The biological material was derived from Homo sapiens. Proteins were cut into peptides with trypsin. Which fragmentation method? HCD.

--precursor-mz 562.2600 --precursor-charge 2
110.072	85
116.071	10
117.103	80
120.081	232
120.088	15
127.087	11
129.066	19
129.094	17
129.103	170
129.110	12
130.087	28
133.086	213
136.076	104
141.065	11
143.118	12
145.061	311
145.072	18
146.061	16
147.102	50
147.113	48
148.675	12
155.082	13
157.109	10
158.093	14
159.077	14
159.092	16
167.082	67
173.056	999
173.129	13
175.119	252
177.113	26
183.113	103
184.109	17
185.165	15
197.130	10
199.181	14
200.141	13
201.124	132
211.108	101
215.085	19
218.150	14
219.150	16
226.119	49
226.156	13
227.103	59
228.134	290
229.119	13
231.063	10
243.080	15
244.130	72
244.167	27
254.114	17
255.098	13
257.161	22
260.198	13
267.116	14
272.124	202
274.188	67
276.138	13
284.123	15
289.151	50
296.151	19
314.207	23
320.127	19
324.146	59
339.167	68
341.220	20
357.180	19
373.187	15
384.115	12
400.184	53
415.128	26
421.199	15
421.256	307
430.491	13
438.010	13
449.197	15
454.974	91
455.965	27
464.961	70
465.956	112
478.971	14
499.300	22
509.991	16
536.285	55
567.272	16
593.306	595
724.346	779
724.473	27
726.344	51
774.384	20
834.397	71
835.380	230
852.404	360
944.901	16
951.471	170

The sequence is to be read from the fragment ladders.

A precursor at m/z 562.2600 with charge 2+ means a neutral mass of 1122.505 Da.

y ladder, read from the C-terminal end, beginning with water plus a proton (19.018):
y1 175.119: +156.101 = R
y2 274.188: +99.069 = V
y3 421.256: +147.068 = F
y4 536.285: +115.029 = D
y5 593.306: +57.021 = G
y6 724.346: +131.040 = M
y7 852.404: +128.058 = Q
y8 951.471: +99.067 = V
Remaining mass between the last y ion and MH+: 172.04 = possibly D + G (order not shown)

b series, reading in from the N-terminus, initial value a proton (1.007):
b 173.056: +172.049 = possibly D + G (order not shown)
b 272.124: +99.068 = V
b 400.184: +128.060 = Q

These singly charged ions give only part of the sequence: [172.049 Da]VQMGDFVR.

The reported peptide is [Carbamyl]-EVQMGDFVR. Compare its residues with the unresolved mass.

[Carbamyl]-E weighs 172.048, for the gap of 172.049.
Peptide mass: 1122.513 Da (calculated).

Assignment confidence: strong
Labelled peaks: 173.056 is b1, 724.346 is y6, 593.306 is y5, 852.404 is y7, 145.061 is a1, 421.256 is y3, 228.134 is internal VQ, 175.119 is y1, 120.081 is imm F, 835.380 is y7-NH3, 272.124 is b2, 951.471 is y8, 244.130 is a2, 834.397 is y7-H2O, 274.188 is y2, 536.285 is y4, 400.184 is b3, 257.161 is y2-NH3, 320.127 is internal GDF, 254.114 is b2-H2O, 158.093 is y1-NH3, 200.141 is internal VQ-CO, 157.109 is y1-H2O